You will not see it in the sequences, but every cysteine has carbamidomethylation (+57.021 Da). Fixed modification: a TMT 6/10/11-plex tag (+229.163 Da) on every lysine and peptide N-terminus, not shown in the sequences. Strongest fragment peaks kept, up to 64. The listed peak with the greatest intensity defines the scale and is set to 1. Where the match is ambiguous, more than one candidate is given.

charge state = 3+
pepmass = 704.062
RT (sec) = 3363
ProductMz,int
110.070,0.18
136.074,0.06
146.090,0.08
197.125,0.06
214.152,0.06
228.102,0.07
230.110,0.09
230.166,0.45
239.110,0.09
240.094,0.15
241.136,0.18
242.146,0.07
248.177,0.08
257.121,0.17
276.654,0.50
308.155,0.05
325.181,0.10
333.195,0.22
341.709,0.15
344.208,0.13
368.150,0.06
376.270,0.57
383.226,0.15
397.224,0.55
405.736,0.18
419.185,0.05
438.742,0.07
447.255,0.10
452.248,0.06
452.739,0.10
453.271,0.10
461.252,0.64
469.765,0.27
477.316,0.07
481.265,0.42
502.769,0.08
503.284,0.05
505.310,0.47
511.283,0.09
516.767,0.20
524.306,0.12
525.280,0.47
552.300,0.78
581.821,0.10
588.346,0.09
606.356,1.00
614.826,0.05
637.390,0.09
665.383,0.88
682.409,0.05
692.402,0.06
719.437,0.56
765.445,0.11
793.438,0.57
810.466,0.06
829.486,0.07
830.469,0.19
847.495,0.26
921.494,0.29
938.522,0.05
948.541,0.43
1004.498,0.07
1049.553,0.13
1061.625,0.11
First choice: NHALQQQLTQLTEK
Assignment confidence: secure
Could also be: none in contention
Elemental formula: C86[13C]8H158N24[15N]2O28
Matched intensity: 82%
Bonds covered: 13 of 13
Measured neutral mass: 2109.164 Da
Order not fixed by the main ion series: none
Fragment assignments:
m/z 376.270: y1 +K
m/z 505.310: y2 +E
m/z 606.356: y3 +T
m/z 719.437: y4 +L
m/z 847.495: y5 +Q
m/z 948.541: y6 +T
m/z 1061.625: y7 +L
m/z 344.208: b1 +N
m/z 481.265: b2 +H
m/z 241.136: b2^2
m/z 552.300: b3 +A
m/z 276.654: b3^2
m/z 665.383: b4 +L
m/z 333.195: b4^2
m/z 793.438: b5 +Q
m/z 397.224: b5^2
m/z 921.494: b6 +Q
m/z 461.252: b6^2
m/z 1049.553: b7 +Q
m/z 525.280: b7^2
m/z 581.821: b8^2 +L
m/z 588.346: y3-18
m/z 829.486: y5-18
m/z 830.469: y5-17
m/z 452.248: b6-18^2
m/z 452.739: b6-17^2
m/z 516.767: b7-17^2
m/z 453.271: a2
m/z 524.306: a3
m/z 637.390: a4
m/z 765.445: a5
m/z 214.152: int(LQ-28)
m/z 230.110: int(TQ)
m/z 242.146: int(LQ)
m/z 257.121: int(QQ)
m/z 110.070: immonium H
m/z 230.166: cleaved tag

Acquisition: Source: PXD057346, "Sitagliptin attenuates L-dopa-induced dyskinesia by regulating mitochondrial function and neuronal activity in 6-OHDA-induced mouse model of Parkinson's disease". The sample derives from Mus musculus. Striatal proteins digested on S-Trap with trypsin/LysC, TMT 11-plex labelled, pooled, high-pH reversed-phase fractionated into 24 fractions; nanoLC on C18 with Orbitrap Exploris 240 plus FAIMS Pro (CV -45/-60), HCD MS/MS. Conditions of this sample: run type: fraction series; material: striatum; mixed conditions: vehicle + L-dopa and sitagliptin + L-dopa; fraction: fraction 09. Enzymatic digestion was performed using trypsin. Spectra were recorded on Orbitrap Exploris 240 using HCD fragmentation.